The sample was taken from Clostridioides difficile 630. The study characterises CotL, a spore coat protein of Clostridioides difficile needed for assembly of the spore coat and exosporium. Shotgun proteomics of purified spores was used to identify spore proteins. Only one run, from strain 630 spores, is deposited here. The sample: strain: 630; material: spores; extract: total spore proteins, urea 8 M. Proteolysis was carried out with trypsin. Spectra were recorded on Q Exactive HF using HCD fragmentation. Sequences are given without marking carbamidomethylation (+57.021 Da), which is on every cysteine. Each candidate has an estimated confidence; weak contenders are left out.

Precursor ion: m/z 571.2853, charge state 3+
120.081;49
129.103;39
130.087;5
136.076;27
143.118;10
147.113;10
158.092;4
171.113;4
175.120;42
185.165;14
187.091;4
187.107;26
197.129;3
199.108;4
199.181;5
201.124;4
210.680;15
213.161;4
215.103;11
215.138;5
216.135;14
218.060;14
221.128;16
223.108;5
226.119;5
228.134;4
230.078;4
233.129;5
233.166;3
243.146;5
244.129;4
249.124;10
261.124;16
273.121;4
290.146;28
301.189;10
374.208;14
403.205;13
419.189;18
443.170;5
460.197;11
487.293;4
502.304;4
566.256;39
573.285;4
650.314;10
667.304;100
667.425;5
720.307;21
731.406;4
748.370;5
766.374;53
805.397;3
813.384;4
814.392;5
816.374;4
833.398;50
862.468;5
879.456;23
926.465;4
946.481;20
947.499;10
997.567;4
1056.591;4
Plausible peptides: {"GCNKPYILVTFEDR": "99%"}
Calculated monoisotopic mass: 1710.8399 Da
Error: -3.4 ppm
Explained intensity: 70%
Bond coverage: 10 of 13
Fragment annotation: {"667.30": "y5", "766.37": "y6", "833.40": "b7", "120.08": "F immonium", "175.12": "y1", "566.26": "y4", "290.15": "y2", "136.08": "Y immonium", "879.46": "y7", "720.31": "b6", "946.48": "b8", "419.19": "y3", "261.12": "PY internal", "221.13": "TF-CO internal", "185.17": "LV-CO internal", "374.21": "PYI internal", "218.06": "b2", "460.20": "b4", "249.12": "TF internal", "443.17": "b4-NH3", "233.13": "PY-CO internal", "748.37": "y6-H2O", "243.15": "NK internal", "487.29": "PYIL internal", "273.12": "y2-NH3", "158.09": "y1-NH3", "816.37": "b7-NH3", "502.30": "KPYI internal", "213.16": "LV internal", "201.12": "VT internal", "805.40": "a7"}